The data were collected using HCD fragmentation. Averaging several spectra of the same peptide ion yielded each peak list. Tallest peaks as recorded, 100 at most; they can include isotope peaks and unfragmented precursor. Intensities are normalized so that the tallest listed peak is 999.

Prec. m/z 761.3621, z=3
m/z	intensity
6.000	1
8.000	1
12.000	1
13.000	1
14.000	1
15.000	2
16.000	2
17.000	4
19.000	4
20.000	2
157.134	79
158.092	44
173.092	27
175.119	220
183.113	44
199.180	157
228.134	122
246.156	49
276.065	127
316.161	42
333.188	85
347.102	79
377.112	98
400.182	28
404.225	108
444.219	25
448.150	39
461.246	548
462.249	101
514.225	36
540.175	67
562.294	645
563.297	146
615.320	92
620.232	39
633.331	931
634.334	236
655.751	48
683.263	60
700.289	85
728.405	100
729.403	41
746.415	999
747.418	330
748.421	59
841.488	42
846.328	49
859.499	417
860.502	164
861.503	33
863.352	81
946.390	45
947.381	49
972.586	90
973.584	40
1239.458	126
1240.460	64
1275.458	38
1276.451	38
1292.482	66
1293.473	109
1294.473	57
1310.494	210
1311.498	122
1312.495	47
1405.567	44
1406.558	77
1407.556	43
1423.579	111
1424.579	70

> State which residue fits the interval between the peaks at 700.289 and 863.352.
The peaks are 163.063 apart, matching tyrosine (Y) with residue mass 163.063.

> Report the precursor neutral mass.
2281.064 Da; that is (m/z − 1.00728) times 3.

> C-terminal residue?
It is arginine (R).

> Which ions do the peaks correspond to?
175.119 -> y1; 246.156 -> y2; 333.188 -> y3; 404.225 -> y4; 461.246 -> y5; 562.294 -> y6; 633.331 -> y7; 746.415 -> y8; 859.499 -> y9; 972.586 -> y10; 228.134 -> b2; 400.182 -> b4; 514.225 -> b5; 700.289 -> b7; 863.352 -> b8; 1239.458 -> b11; 1310.494 -> b12; 1423.579 -> b13; 158.092 -> y1-NH3; 316.161 -> y3-NH3; 444.219 -> y5-NH3; 615.320 -> y7-H2O; 728.405 -> y8-H2O; 841.488 -> y9-H2O; 683.263 -> b7-NH3; 846.328 -> b8-NH3; 946.390 -> b9-H2O; 947.381 -> b9-NH3; 1292.482 -> b12-H2O; 1293.473 -> b12-NH3; 1405.567 -> b13-H2O; 1406.558 -> b13-NH3; 173.092 -> int. AT; 276.065 -> int. C(cam)D; 347.102 -> int. C(cam)DA; 377.112 -> int. TC(cam)D; 448.150 -> int. TC(cam)DA; 540.175 -> int. YTC(cam)D; 462.249 -> y5+i; 563.297 -> y6+i; 634.334 -> y7+i; 729.403 -> y8-H2O+i; 747.418 -> y8+i; 748.421 -> y8+2i; 860.502 -> y9+i; 861.503 -> y9+2i; 973.584 -> y10+i; 1240.460 -> b11+i; 1294.473 -> b12-NH3+i; 1311.498 -> b12+i; 1312.495 -> b12+2i; 1407.556 -> b13-NH3+i; 1424.579 -> b13+i

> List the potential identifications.
- LNGDNGEYTC(cam)DALIIATGASAR, 0.99